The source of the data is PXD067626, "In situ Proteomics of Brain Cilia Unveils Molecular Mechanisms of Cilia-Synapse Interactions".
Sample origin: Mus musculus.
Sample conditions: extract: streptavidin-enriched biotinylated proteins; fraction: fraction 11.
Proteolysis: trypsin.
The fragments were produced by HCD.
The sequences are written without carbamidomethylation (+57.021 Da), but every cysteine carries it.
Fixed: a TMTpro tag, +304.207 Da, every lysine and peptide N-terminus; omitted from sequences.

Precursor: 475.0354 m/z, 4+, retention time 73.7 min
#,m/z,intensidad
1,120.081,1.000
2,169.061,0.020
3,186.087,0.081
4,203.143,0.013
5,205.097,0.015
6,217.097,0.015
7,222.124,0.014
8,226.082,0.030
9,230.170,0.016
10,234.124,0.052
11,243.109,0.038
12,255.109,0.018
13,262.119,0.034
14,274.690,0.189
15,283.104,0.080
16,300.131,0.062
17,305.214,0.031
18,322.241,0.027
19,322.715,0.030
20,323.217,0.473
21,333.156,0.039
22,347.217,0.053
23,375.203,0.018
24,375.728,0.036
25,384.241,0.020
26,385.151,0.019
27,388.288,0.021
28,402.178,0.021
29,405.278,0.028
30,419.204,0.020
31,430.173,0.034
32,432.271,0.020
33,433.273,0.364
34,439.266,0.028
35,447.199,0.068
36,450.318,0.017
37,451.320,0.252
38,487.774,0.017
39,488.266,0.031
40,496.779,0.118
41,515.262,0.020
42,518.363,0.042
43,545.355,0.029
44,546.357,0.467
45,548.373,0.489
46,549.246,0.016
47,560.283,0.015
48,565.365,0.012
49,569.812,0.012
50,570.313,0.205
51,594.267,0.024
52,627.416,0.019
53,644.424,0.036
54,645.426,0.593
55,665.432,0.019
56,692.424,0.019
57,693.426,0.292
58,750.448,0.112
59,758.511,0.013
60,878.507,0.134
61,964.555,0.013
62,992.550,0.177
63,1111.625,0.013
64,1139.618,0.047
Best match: QIFGQNFIPPK, probability 0.99
Monoisotopic mass: 1896.1118 Da
Precursor mass error: +0.3 ppm
Intensity explained: 82%
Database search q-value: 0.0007
Protein: Plasma membrane calcium-transporting ATPase 2 (Atp2b2, Q9R0K7)
Measured neutral mass: 1896.112 Da
Assigned peaks: 120.081 [Imm-F] | 186.087 [internal GQ] | 205.097 [internal FG] | 234.124 [internal NF-CO] | 243.109 [internal QN] | 262.119 [internal NF] | 274.690 [y2++] | 300.131 [internal GQN] | 305.214 [tag ion] | 323.217 [y3++] | 333.156 [internal FGQ] | 375.203 [internal NFI] | 405.278 [a1+] | 433.273 [b1+] | 447.199 [internal FGQN] | 451.320 [y1+] | 518.363 [a2+] | 546.357 [b2+] | 548.373 [y2+] | 627.416 [y3-H2O+] | 645.426 [y3+] | 665.432 [a3+] | 693.426 [b3+] | 750.448 [b4+] | 758.511 [y4+] | 878.507 [b5+] | 964.555 [a6+] | 992.550 [b6+] | 1111.625 [a7+] | 1139.618 [b7+]